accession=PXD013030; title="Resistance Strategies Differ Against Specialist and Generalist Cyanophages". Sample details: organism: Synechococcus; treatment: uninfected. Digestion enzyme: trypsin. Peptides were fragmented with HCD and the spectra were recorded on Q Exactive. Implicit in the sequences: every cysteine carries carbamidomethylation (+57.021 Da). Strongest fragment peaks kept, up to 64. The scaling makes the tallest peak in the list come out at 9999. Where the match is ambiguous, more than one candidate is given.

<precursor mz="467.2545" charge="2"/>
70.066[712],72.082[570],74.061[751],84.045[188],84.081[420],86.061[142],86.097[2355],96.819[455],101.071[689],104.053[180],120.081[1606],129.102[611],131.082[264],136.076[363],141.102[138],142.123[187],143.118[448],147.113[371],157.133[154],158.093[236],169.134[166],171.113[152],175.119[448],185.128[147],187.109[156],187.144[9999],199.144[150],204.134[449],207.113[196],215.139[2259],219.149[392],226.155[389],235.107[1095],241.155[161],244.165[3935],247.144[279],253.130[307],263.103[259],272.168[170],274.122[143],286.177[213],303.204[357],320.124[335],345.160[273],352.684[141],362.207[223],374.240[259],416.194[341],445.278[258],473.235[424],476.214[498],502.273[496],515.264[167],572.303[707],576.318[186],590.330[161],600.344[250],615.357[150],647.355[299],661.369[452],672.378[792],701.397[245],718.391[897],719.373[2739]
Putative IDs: {"TLFVNDPK": "98%"}
Formula: C43H68N10O13
Monoisotopic mass: 932.4967 Da
Mass error: -2.4 ppm
Share of listed intensity explained: 68%
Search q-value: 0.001
Precursor neutral mass: 932.494 Da
Cleavage: one end was not made by the enzyme
Order not fixed by the main ion series: T1-L2, N5-D6
Fragment assignments:
mz,ion
70.066,imm(P)
72.082,imm(V)
74.061,a1
84.081,imm(K-NH3)
86.097,imm(L/I)
120.081,imm(F)
129.102,y1-H2O
147.113,y1
187.144,a2
215.139,b2
219.149,int. FV-CO
226.155,y2-H2O
244.165,y2
247.144,int. FV
362.207,b3
473.235,y4
476.214,int. FVND
572.303,y5
719.373,y6